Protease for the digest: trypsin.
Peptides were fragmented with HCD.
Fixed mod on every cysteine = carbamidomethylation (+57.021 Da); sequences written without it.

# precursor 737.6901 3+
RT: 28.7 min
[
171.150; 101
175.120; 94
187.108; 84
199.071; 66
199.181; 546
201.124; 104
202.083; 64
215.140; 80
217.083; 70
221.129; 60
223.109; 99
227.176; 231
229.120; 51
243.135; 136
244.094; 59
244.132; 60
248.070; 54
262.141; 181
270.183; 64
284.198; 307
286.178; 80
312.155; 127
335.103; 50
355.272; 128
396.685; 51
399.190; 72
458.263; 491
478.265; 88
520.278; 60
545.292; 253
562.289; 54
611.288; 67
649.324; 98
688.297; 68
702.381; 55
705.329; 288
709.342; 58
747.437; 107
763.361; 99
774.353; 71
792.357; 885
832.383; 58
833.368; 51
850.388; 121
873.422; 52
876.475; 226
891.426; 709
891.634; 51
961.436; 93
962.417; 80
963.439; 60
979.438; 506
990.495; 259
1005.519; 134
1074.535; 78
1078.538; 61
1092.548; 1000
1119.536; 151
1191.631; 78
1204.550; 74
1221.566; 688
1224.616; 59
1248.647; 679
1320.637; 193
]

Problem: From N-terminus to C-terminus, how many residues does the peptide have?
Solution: It contains 19 residues.

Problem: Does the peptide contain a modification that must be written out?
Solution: Negative.

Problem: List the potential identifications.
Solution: KYDLENSELEVVSCSPVDK (99%)

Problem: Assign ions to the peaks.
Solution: 262.141 is y2, 458.263 is y4, 545.292 is y5, 705.329 is y6, 792.357 is y7, 396.685 is y7^2, 891.426 is y8, 990.495 is y9, 1119.536 is y10, 520.278 is b4, 649.324 is b5, 763.361 is b6, 850.388 is b7, 979.438 is b8, 1221.566 is b10, 611.288 is b10^2, 1320.637 is b11, 244.132 is y2-H2O, 688.297 is y6-NH3, 774.353 is y7-H2O, 873.422 is y8-H2O, 832.383 is b7-H2O, 833.368 is b7-NH3, 961.436 is b8-H2O, 962.417 is b8-NH3, 1204.550 is b10-NH3, 187.108 is internal-VS, 199.071 is internal-SE-H2O, 201.124 is internal-DL-CO, 202.083 is internal-NS, 215.140 is internal-LE-CO, 217.083 is internal-SE, 229.120 is internal-DL, 243.135 is internal-LE, 244.094 is internal-EN, 248.070 is internal-SC, 286.178 is internal-VVS, 312.155 is internal-PVD, 335.103 is internal-SCS, 399.190 is internal-SPVD

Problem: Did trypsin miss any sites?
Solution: Yes, 1; the enzyme did not cut after K1.

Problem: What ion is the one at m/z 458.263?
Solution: For m/z 458.263, the assignment is y4: the last 4 residues (PVDK), charge 1+.